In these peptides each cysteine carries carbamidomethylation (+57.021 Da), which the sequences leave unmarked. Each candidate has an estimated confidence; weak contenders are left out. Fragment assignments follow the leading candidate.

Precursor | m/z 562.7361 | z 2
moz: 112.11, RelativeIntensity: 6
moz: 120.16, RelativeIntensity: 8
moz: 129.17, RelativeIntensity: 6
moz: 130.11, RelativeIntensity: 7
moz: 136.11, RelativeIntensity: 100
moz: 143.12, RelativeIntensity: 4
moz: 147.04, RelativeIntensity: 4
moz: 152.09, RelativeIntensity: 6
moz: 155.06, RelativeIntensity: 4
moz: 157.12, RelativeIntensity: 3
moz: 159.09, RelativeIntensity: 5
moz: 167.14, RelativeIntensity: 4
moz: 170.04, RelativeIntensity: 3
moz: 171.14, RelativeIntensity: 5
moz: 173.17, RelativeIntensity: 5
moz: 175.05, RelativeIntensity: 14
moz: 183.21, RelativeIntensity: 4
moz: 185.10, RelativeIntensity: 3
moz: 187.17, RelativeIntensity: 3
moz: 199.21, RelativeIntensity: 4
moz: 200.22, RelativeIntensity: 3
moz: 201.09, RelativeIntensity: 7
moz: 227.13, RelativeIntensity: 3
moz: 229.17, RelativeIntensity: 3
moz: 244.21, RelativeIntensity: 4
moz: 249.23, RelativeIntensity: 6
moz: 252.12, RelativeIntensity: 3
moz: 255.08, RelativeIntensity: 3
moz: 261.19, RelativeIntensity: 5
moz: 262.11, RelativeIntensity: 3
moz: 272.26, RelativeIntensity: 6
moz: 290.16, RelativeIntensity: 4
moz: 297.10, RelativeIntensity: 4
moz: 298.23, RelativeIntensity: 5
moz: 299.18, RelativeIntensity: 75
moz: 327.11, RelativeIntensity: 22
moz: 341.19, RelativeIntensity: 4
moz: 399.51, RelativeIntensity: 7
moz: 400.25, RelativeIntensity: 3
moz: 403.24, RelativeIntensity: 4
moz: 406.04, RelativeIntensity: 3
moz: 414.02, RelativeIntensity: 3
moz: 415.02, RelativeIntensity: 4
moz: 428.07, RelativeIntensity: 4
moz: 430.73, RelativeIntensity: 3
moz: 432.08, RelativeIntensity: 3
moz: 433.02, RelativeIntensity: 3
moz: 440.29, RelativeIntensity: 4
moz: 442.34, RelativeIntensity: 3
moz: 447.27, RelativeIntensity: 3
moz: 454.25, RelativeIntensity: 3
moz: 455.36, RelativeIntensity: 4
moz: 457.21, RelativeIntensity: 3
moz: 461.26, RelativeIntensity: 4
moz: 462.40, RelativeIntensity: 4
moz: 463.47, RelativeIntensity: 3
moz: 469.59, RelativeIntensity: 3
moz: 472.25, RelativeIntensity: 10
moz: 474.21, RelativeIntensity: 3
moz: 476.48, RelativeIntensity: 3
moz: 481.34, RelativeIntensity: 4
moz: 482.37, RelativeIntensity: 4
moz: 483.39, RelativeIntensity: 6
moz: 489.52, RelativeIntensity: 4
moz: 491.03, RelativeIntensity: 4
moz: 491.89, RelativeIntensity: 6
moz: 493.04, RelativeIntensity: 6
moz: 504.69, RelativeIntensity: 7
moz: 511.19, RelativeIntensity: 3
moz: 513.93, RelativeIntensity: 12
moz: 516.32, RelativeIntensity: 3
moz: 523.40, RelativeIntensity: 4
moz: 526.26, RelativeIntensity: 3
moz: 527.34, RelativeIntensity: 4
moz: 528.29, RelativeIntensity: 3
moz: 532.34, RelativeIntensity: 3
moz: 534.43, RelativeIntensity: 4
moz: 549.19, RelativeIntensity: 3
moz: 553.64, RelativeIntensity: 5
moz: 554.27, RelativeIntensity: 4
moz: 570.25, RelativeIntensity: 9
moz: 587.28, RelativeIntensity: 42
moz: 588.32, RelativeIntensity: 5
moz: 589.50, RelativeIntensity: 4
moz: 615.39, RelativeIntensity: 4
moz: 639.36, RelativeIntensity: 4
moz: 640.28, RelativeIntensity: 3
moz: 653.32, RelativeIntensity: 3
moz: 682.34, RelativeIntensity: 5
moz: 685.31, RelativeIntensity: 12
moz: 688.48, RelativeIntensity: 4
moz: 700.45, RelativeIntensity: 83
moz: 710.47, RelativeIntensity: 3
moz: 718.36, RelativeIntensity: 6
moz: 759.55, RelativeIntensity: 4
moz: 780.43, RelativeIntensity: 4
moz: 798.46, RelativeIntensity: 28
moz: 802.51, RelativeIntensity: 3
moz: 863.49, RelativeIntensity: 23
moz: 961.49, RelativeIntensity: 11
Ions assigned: y1 175.05, y2 290.16, a2 299.18, b2 327.11, y3 403.24, b3 440.29, y4-H3PO4 472.25, p-H3PO4^2+ 513.93, y4 570.25, y5-H3PO4 587.28, y5-H3PO4 13C 588.32, y5 685.31, y6-H3PO4 700.45, y6 798.46, y7-H3PO4 863.49, y7 961.49
Peptide: YYLDS[Phospho]LDR
Reliability: 90%
Modifications: phosphorylation on S5; Calculated monoisotopic mass: 1123.4587 Da; Mass error: -0.9 ppm; Matched intensity: 45%; Backbone bonds with an ion: 7 of 7; Measured neutral mass: 1123.458 Da

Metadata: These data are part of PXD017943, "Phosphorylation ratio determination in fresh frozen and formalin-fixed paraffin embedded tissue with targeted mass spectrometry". Sample species: Homo sapiens. Tissue sections lysed in Rapigest (FFPE after xylene/ethanol deparaffinisation, 90°C), reduced, alkylated, trypsin digested, spiked with SIL peptides, C18 desalted and Fe-NTA enriched on AssayMAP Bravo; PRM on Orbitrap Fusion Lumos. Recorded for this sample: material: formalin-fixed paraffin-embedded brain tissue; clinical group: glioblastoma multiforme. Instrument | Orbitrap Fusion Lumos. Fragment tolerance: 0.5 m/z.